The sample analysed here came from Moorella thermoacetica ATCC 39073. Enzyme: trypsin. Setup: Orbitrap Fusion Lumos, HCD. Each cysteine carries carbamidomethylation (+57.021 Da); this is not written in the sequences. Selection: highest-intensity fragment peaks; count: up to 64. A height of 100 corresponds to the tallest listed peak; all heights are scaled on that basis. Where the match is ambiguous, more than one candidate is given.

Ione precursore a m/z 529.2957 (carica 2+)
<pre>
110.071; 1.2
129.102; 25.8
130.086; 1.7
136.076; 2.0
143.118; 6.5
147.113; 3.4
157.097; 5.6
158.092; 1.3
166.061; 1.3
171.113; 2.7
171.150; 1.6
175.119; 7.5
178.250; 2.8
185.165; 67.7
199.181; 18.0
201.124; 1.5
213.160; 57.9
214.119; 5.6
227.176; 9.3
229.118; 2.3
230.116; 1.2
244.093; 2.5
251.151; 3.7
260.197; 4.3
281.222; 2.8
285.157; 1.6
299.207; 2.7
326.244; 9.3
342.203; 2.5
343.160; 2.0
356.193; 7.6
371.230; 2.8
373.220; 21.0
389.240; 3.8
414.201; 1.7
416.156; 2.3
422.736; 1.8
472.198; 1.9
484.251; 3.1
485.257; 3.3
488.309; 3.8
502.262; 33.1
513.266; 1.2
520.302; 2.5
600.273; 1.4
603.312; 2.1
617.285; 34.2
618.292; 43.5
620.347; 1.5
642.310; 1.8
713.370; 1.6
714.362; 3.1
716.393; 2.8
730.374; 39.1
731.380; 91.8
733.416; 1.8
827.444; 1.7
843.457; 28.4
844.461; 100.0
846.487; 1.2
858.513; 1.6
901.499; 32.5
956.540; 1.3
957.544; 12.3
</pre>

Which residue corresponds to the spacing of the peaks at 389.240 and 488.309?
The gap is 99.069, which matches valine (V), residue mass 99.068.

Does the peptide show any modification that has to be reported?
No reportable modification.

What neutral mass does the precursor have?
1056.577 Da = 2 × (m/z − 1.00728).

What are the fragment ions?
y(1) = 147.113 | y(2) = 260.197 | y(3) = 389.240 | y(4) = 488.309 | y(8) = 901.499 | b(2) = 157.097 | b(3) = 214.119 | y(1)-NH3 = 130.086 | y(3)-H2O = 371.230 | y(6)-NH3 = 714.362 | y(7)-NH3 = 827.444 | a(2) = 129.102 | internal-GLN = 285.157 | internal-VEL = 342.203 | internal-NEV = 343.160 | internal-GLNE = 414.201

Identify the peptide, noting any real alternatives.
GVGLNEVELK
Certainty: probable, 90%

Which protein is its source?
glutamate synthase (NADPH) (Moth_1292, Q2RIY3), residues 482 to 491; number of other genes with the same peptide: 1.

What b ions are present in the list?
b2 and b3.